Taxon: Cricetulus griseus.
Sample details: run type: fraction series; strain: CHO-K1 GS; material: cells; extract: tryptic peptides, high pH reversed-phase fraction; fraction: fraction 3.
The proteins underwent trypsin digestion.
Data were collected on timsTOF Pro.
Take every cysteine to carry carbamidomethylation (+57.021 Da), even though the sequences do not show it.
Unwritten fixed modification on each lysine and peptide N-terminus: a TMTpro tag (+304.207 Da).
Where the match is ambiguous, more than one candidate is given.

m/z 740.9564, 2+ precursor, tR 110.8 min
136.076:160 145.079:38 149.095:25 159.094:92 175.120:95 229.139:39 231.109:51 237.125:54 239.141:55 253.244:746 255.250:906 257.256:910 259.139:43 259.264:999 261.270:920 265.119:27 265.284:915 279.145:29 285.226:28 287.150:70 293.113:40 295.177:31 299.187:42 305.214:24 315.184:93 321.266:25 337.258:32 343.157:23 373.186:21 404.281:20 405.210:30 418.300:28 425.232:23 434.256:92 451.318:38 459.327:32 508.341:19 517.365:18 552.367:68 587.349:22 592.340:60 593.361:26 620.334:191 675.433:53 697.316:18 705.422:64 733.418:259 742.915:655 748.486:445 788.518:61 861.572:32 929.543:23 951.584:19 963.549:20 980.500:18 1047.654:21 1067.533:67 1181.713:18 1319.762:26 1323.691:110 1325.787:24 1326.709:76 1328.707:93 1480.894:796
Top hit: EWIPVTK (highly likely)
Mods: only the fixed ones; Elemental formula: C58[13C]14H115N11[15N]4O17; Monoisotopic mass: 1479.8946 Da; Precursor error: +2.4 ppm; Share of listed intensity explained: 22%; Bonds covered: 5 of 6; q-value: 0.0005; Order not shown by the fragments: P4-V5
Matched peaks: 451.318 is y1+ +K; 552.367 is y2+ +T; 748.486 is y4+ +PV; 861.572 is y5+ +I; 1047.654 is y6+ +W; 434.256 is b1+ +E; 620.334 is b2+ +W; 733.418 is b3+ +I; 929.543 is b5+ +PV; 592.340 is a2+; 705.422 is a3+; 1480.894 is prec+; 159.094 is imm(W); 305.214 is intact tag